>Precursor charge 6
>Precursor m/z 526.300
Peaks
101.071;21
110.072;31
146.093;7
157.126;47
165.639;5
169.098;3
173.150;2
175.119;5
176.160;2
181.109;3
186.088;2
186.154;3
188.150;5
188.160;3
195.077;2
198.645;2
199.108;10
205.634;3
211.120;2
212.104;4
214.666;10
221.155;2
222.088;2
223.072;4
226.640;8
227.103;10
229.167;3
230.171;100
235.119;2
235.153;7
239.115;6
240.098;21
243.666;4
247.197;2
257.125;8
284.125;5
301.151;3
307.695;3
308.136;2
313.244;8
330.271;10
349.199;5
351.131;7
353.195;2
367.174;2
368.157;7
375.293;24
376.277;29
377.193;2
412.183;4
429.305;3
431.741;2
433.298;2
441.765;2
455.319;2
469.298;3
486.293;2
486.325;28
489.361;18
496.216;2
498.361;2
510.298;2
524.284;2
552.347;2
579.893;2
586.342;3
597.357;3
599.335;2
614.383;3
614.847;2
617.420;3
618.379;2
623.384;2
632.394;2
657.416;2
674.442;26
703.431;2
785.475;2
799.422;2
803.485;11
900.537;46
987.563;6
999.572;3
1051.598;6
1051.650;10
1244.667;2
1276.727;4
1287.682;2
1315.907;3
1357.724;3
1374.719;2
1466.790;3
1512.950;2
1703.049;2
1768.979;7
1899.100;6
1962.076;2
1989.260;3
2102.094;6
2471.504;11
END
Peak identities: 230.171 -> tag ion, 900.537 -> y_6, 110.072 -> imm(H), 376.277 -> y_1, 486.325 -> b_2, 674.442 -> y_4, 101.071 -> imm(Q), 489.361 -> y_2, 803.485 -> y_5, 330.271 -> a_1, 235.153 -> b_2-NH3++, 1899.100 -> y_14, 1051.598 -> prec+++, 987.563 -> b_13++, 284.125 -> internal PEG, 243.666 -> b_2++, 1276.727 -> y_10, 412.183 -> internal PEGQ, 614.383 -> b_3, 469.298 -> b_2-NH3, 617.420 -> y_3, 597.357 -> b_3-NH3, 307.695 -> b_3++, 377.193 -> internal PAAH, 657.416 -> y_4-NH3, 785.475 -> y_5-H2O, 510.298 -> y_7-H2O++, 441.765 -> y_6-H2O++, 623.384 -> internal GHK[TMT6plex]A, 552.347 -> internal GHK[TMT6plex]
Hits: {"[TMT6plex]-KQQQQQQQGHK[TMT6plex]APAAHPEGQLK[TMT6plex]": "95%"}
Calculated mass: 3151.7571 Da
Bond coverage: 11 of 21
Species: Homo sapiens
Precursor neutral mass: 3151.756 Da
Order not fixed by the main ion series: K1-Q2, G9-A12, A14-H16

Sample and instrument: The sample was obtained from Homo sapiens. Recorded for this sample: strain: iPSC line with NKX2-1 GFP and SFTPC tdTomato reporters; material: iPSC-derived alveolar epithelial type 2 cells; genotype: doxycycline-inducible KRAS G12D in AAVS1; extract: whole proteome; tmt mix: doxycycline vs vehicle. Proteins were proteolysed with trypsin. Data acquired on Q Exactive HF-X. Multiply charged fragments may be listed at their singly charged m/z, since the data were charge-deconvoluted.